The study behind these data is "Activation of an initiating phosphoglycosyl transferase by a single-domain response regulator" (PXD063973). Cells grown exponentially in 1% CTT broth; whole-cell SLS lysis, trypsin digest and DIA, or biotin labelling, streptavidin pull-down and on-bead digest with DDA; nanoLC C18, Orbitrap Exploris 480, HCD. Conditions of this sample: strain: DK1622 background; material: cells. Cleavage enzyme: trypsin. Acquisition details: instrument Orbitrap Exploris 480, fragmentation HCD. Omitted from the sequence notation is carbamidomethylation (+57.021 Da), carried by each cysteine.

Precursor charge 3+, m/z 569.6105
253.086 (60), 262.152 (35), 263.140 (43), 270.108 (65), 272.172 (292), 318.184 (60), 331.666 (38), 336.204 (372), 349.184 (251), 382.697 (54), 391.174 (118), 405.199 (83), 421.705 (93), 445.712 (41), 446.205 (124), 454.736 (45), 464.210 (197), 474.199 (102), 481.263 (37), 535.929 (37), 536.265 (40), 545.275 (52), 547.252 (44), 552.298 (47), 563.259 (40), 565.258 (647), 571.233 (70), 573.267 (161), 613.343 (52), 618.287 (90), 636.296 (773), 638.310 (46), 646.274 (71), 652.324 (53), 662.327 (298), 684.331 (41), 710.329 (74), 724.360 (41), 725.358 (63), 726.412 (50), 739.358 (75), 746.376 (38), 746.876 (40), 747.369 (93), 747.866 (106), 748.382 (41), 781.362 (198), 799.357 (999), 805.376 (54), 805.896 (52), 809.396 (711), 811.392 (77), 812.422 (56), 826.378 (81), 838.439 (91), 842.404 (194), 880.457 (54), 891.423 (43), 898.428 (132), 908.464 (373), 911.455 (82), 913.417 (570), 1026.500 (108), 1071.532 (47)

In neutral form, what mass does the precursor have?
Applying (m/z − 1.00728) × 3 yields 1705.810 Da.

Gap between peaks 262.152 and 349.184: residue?
The observed gap, 87.032, agrees with the residue mass of serine (S), 87.032.

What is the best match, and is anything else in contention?
VHVPGDGFVYATDSSR (prob. 99%)

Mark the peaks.
799.357	y7
636.296	y6
809.396	b8
565.258	y5
908.464	b9
336.204	b3
662.327	b7
349.184	y3
464.210	y4
573.267	internal-PGDGFV
898.428	y8
446.205	y4-H2O
391.174	y7-H2O^2
474.199	internal-PGDGF
618.287	y6-H2O
405.199	b8^2
270.108	internal-PGD
1071.532	b10
454.736	b9^2
547.252	y5-H2O
263.140	internal-VY
536.265	b10^2
331.666	b7^2
262.152	y2
Looks chimeric with: ILSSSGAYWR (2+), giving y5 652.324, y6 739.358, y8 913.417, y9 1026.500